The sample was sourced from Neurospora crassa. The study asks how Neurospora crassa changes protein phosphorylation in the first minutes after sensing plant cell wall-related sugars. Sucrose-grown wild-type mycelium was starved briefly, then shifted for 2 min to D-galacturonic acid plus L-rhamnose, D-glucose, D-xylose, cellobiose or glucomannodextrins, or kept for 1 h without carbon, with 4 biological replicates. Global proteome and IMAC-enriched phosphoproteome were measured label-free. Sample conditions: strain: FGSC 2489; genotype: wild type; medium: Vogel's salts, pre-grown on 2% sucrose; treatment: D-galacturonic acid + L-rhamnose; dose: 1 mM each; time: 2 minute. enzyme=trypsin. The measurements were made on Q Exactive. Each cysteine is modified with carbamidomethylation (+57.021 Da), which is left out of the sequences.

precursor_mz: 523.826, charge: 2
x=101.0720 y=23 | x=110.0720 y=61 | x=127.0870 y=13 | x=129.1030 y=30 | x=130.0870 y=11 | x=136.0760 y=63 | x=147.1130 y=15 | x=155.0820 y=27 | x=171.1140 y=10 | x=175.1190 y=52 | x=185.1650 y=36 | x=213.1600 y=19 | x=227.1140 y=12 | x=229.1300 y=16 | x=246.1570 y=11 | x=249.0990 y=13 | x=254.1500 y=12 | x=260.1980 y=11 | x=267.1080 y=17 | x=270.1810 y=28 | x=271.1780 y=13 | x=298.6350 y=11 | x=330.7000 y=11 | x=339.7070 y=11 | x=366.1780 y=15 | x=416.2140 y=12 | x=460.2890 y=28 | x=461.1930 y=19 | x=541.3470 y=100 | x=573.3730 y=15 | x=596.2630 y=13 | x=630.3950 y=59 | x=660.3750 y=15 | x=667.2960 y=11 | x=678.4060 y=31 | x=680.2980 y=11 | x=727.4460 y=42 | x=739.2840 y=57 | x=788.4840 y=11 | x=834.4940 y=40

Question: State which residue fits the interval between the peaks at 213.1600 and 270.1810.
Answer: With a residue mass of 57.0215, glycine (G) matches the gap of 57.0210.

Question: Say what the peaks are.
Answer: 541.3470 y5, 110.0720 imm. H, 175.1190 y1, 834.4940 y8, 185.1650 a2, 678.4060 y6, 270.1810 b3, 155.0820 int PG, 213.1600 b2, 271.1780 y5²⁺, 127.0870 int PG-CO, 254.1500 int PGV, 339.7070 y6²⁺, 330.7000 b7²⁺, 171.1140 int LG

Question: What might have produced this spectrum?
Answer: VLGVHPGVLR, 99%

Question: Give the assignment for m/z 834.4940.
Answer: At m/z 834.4940 the ion is y8, which denotes the last 8 residues (GVHPGVLR), charge 1+.

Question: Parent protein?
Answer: Fatty acid synthase subunit beta (cel-2, V5IMJ4), residues 267 to 276.

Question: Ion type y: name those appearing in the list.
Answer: y1, y5, y6 and y8.